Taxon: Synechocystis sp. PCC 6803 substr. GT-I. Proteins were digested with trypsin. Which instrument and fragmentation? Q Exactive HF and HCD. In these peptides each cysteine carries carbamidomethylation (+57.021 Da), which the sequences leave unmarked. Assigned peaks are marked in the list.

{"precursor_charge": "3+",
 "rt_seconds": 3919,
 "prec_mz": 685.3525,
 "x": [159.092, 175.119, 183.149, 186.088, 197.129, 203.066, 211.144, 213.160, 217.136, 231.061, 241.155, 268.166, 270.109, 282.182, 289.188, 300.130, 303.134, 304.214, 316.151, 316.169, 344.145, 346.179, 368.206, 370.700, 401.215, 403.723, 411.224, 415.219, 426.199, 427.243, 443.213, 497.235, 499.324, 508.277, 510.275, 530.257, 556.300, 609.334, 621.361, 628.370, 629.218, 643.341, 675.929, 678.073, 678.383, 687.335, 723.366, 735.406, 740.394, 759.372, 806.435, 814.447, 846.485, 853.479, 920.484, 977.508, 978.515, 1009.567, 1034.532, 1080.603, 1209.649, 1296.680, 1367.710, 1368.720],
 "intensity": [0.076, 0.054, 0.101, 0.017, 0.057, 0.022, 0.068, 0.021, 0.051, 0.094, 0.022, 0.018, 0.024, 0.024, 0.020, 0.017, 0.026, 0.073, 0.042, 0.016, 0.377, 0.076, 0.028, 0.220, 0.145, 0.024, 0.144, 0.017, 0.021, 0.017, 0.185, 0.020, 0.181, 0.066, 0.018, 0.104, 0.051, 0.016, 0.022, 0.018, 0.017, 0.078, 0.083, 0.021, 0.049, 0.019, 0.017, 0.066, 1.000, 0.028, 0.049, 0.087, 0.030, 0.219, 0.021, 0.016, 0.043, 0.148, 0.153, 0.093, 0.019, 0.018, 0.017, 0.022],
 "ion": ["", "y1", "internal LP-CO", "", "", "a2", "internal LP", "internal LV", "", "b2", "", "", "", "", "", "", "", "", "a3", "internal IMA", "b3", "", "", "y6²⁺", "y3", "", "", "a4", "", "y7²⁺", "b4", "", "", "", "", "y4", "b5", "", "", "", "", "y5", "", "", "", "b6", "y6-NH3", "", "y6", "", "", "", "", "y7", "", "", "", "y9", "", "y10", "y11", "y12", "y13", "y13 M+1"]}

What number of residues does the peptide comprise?
19 amino acid residues.

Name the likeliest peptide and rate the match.
DDLVIMASEAGVLPIEPER
Confidence: secure, 99%
Close rivals: none close

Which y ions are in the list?
y1, y3, y4, y5, y6, y7, y9, y10, y11, y12 and y13.

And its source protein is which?
Ferredoxin-dependent glutamate synthase 1 (gltB, P55037), residues 404 to 422.